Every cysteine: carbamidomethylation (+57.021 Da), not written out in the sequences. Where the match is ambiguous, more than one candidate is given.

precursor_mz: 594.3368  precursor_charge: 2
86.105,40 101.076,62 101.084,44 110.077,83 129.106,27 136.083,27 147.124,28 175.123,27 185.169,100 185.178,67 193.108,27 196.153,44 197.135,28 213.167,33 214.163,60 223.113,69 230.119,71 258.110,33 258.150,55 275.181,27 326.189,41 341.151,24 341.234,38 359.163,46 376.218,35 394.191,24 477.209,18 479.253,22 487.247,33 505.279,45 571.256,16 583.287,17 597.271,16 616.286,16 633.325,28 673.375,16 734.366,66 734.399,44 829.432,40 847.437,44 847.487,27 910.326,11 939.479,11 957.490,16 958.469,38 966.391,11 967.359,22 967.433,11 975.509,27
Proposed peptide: LVQITQETQK 0.99
Formula: C51H90N14O18
Error: +2.8 ppm
Observed mass: 1186.659 Da
Residues the ladder does not order: L1-V2, Q3-I4, Q6-E7, T8-K10
Fragment assignments:
734.366	y6
829.432	y7-H2O
376.218	y3
487.247	y4-H2O
633.325	y5
975.509	y8
479.253	y8-H2O^2+
616.286	y5-NH3
957.490	y8-H2O

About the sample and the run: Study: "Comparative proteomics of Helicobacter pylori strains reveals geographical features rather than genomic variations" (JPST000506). The sample: organism: Helicobacter pylori. Enzymatic digestion was performed using trypsin.